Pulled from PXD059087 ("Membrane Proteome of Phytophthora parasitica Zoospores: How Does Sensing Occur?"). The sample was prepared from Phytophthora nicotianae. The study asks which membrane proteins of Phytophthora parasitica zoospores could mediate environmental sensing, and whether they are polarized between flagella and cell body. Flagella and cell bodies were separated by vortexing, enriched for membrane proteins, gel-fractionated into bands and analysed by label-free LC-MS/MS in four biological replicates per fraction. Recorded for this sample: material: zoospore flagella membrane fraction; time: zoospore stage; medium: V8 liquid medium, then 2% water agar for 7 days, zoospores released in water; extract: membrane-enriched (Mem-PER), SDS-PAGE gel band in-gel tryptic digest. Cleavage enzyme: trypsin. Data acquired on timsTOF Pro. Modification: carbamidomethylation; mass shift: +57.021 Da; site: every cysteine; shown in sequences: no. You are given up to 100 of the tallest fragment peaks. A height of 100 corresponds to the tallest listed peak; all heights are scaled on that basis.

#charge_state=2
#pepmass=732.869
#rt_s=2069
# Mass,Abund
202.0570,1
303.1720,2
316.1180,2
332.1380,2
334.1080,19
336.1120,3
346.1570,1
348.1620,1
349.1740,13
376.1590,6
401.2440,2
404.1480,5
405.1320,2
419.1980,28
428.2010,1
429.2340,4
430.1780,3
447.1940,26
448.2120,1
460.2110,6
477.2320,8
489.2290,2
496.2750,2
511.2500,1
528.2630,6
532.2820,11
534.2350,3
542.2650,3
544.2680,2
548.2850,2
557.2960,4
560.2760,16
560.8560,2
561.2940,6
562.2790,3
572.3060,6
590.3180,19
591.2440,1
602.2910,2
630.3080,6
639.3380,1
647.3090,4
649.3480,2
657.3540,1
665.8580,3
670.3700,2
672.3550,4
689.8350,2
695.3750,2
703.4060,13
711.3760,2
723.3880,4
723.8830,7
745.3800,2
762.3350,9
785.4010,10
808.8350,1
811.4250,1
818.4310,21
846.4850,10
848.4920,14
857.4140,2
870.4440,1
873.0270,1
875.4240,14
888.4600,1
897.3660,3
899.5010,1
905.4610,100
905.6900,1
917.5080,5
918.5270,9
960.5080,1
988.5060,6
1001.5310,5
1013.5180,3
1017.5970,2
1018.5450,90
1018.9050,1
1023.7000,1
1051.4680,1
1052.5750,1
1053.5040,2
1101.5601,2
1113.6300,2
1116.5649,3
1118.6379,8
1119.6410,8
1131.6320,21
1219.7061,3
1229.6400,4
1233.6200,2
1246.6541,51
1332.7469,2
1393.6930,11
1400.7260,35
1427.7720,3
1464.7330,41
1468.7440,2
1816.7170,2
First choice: AM[+15.9949]DILSDILQN[+0.9840]SK - strong, 95%
Mods: oxidation on M2 and deamidation on N11
Molecular formula: C61H105N15O24S
Theoretical neutral mass: 1463.7178 Da
Share of listed intensity explained: 70%
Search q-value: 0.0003
Neutral mass: 1463.723 Da
Fragment matches: b3+ 334.1080 | y3+ 349.1740 | a4+ 419.1980 | internal DILS 429.2340 | b4+ 447.1940 | y4-NH3+ 460.2110 | y4+ 477.2320 | b5-CH4SO+ 496.2750 | a5+ 532.2820 | b5-H2O+ 542.2650 | b5+ 560.2760 | y5-H2O+ 572.3060 | y5+ 590.3180 | b6+ 647.3090 | y6+ 703.4060 | b7+ 762.3350 | b8-CH4SO+ 811.4250 | y7+ 818.4310 | b8-H2O+ 857.4140 | b8+ 875.4240 | y8+ 905.4610 | a9+ 960.5080 | b9+ 988.5060 | y9-NH3+ 1001.5310 | y9+ 1018.5450 | y10-H2O+ 1113.6300 | b10+ 1116.5649 | y10+ 1131.6320 | y11-NH3+ 1229.6400 | y11+ 1246.6541 | y12+ 1393.6930 | precursor+ 1464.7330